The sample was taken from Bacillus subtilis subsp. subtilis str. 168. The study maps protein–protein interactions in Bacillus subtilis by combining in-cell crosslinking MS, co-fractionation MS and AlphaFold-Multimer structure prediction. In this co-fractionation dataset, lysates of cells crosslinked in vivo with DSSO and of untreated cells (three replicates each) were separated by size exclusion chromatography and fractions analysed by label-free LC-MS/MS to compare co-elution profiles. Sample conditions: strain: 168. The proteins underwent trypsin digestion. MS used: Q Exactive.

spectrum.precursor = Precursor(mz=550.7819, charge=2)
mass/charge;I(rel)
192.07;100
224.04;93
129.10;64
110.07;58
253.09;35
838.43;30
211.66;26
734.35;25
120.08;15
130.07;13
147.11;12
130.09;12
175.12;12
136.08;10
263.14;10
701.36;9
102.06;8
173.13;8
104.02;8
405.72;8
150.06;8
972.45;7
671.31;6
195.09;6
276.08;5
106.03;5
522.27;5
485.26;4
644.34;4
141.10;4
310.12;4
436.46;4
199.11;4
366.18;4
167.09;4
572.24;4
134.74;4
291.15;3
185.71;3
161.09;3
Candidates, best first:
  KGPFVDGHLM: 0.99
Calculated mass: 1099.5485 Da
Explained intensity: 23%
Bond coverage: 7 of 9
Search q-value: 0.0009
Species: Bacillus subtilis
Measured neutral mass: 1099.549 Da
What each peak is: imm(H) 110.07 | b8 838.43 | imm(F) 120.08 | y2 263.14 | b7 701.36 | y1 150.06 | y9 972.45 | y6 671.31 | b6 644.34 | y5 572.24